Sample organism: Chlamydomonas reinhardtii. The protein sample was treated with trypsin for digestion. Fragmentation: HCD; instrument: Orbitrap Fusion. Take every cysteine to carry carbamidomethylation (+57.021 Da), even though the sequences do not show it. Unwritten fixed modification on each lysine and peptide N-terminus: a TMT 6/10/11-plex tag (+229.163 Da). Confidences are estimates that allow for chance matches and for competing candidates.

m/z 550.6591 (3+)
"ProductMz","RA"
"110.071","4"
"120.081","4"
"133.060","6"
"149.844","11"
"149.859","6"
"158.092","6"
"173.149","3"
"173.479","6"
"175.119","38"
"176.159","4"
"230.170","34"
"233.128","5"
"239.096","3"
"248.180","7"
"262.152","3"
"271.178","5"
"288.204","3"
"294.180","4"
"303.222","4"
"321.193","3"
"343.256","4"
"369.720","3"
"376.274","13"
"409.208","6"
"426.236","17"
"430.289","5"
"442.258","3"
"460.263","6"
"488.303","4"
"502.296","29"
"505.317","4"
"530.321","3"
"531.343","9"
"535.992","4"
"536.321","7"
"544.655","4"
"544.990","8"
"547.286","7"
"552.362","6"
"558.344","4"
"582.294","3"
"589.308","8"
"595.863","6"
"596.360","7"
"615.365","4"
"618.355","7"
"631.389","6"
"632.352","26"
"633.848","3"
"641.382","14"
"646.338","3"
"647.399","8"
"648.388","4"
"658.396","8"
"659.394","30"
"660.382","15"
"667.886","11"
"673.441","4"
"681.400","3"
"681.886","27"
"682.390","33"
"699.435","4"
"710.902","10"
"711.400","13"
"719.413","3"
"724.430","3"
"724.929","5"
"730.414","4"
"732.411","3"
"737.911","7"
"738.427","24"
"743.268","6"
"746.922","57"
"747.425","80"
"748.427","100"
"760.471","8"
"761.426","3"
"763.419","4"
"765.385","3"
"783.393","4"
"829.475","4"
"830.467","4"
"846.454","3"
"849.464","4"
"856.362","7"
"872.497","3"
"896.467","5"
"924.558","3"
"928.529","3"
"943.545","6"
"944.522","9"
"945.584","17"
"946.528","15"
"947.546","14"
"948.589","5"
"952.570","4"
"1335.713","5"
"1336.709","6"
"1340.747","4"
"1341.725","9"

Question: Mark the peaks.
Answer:
m/z 175.119: y1
m/z 230.170: tag ion
m/z 682.390: b8^2 M+1
m/z 502.296: b5^2
m/z 681.886: b8^2
m/z 632.352: b7^2
m/z 738.427: b9^2
m/z 660.382: y9^2
m/z 641.382: int EGKP
m/z 531.343: y7^2
m/z 647.399: y5
m/z 544.990: prec-17^3
m/z 589.308: b3
m/z 596.360: y8^2 M+1
m/z 158.092: y1-17
m/z 460.263: b2
m/z 595.863: y8^2
m/z 271.178: y2-17
m/z 544.655: prec-18^3
m/z 303.222: a1
m/z 442.258: b2-18
m/z 288.204: y2

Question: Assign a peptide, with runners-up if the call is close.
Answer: TEEGKPYVLR - confident